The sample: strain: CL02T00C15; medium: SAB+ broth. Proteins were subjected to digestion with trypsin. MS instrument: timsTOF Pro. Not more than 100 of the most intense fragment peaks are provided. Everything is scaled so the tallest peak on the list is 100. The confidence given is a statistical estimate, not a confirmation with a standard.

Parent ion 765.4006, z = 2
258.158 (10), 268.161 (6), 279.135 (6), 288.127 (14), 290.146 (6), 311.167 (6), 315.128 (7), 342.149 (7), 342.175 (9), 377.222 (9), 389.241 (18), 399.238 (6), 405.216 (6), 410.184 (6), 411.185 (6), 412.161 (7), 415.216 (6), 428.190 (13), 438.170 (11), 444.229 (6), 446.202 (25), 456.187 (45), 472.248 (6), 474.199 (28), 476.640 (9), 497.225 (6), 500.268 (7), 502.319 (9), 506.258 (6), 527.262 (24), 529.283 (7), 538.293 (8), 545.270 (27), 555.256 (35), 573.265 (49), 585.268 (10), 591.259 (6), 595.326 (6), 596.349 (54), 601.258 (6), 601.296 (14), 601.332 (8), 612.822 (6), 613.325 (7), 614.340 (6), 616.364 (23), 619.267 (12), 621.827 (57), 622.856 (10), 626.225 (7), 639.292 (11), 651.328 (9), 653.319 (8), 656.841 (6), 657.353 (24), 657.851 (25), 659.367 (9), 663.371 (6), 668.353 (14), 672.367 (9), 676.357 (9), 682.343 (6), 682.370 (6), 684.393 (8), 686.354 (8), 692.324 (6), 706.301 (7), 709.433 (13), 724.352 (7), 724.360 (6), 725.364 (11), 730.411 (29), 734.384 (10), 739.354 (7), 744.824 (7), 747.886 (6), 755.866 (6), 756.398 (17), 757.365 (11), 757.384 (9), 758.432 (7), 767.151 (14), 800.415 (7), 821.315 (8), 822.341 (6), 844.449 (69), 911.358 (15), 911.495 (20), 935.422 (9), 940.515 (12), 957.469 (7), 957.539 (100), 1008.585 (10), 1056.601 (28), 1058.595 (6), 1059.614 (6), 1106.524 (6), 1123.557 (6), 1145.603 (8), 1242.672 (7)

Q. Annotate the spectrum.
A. 389.241 y3 | 502.319 y4 | 616.364 y5 | 730.411 y6 | 844.449 y7 | 957.539 y8 | 1056.601 y9 | 1242.672 y10 | 672.367 y11^2 | 474.199 b4 | 573.265 b5 | 686.354 b6 | 940.515 y8-NH3 | 613.325 y10-NH3^2 | 663.371 y11-H2O^2 | 456.187 b4-H2O | 555.256 b5-H2O | 668.353 b6-H2O | 1123.557 b10-H2O | 446.202 a4 | 545.270 a5 | 756.398 parent-H2O^2 | 342.175 internal LNN | 399.238 internal WVL

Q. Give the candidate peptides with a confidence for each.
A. EGTWVLNNNIELK, 99%

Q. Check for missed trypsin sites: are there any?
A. None were missed.